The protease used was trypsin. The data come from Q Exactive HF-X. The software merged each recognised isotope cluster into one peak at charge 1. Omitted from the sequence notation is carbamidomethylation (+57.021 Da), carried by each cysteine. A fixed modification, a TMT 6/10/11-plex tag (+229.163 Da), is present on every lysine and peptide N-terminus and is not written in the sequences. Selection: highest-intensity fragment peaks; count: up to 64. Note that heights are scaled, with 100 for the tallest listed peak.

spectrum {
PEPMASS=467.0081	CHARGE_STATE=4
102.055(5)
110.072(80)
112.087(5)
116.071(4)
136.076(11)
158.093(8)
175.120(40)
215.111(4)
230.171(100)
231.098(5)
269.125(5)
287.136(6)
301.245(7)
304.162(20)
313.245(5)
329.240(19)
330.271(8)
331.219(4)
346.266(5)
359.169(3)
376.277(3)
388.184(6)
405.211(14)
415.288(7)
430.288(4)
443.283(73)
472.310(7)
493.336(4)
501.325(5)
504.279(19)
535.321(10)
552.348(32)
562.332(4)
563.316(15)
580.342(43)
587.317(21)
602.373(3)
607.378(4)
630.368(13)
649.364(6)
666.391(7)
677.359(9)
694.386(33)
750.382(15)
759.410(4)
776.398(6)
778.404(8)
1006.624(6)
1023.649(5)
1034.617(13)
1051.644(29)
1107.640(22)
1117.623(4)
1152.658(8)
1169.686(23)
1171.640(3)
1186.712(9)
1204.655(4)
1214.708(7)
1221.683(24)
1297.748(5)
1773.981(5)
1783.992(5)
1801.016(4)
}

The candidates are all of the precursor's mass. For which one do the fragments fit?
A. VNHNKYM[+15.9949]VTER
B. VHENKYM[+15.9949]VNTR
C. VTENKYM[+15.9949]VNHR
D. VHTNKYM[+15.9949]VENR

Answer: A
A count of matched b and y ions gives 11 for A, 2 for B, 3 for C and 2 for D.

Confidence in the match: near certain
Fragment matches:
mz,ion
230.171,intact tag
110.072,imm(H)
443.283,b2
580.342,b3
175.120,y1
694.386,b4
552.348,a3
1051.644,b5
1221.683,y8-CH4SO
1107.640,y7-CH4SO
587.317,y5-CH4SO
304.162,y2
329.240,b1
504.279,y4
563.316,b3-NH3
750.382,y6-CH4SO
405.211,y3
1034.617,b5-NH3
136.076,imm(Y)
1186.712,a6
677.359,b4-NH3
158.093,y1-NH3
301.245,a1
415.288,a2
666.391,a4
472.310,internal NK
1214.708,b6
388.184,y3-NH3
287.136,y2-NH3
102.055,imm(E)
1297.748,b7-CH4SO
1023.649,a5
112.087,imm(R-NH3)
231.098,internal TE
562.332,b3-H2O
1171.640,y7